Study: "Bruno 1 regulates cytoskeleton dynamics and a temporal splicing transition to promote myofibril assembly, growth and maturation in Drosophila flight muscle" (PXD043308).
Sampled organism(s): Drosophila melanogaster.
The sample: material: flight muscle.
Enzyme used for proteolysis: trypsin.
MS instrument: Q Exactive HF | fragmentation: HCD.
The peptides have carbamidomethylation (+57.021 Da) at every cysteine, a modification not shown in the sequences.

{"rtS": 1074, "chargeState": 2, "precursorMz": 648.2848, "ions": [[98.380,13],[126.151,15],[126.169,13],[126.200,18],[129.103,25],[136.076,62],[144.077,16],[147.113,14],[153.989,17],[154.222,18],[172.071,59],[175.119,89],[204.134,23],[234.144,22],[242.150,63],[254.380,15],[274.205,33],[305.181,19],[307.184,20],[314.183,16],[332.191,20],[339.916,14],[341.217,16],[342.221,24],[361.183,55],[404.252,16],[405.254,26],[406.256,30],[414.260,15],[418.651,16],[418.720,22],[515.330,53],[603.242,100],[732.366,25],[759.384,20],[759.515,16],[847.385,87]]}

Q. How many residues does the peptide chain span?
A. 13 amino acid residues.

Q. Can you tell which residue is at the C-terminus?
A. K, lysine.

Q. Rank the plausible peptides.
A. NGGGYDSNAQQGK (confidence 99%)

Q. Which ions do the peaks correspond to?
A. 129.103 y1-H2O, 136.076 immonium Y, 144.077 a2, 147.113 y1, 172.071 b2, 204.134 y2, 314.183 y3-H2O, 332.191 y3, 732.366 y7, 847.385 y8

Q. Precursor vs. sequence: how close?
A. From the calculated m/z, 648.2842, an error of +1.0 ppm follows.

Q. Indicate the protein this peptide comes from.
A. Cuticular protein 56F (Cpr56F, Q7JZJ3), residues 201 to 213.

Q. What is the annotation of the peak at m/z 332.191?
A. m/z: 332.191 | Ion: y3 | Description: the last 3 residues (QGK), charge 1+

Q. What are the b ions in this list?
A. b2.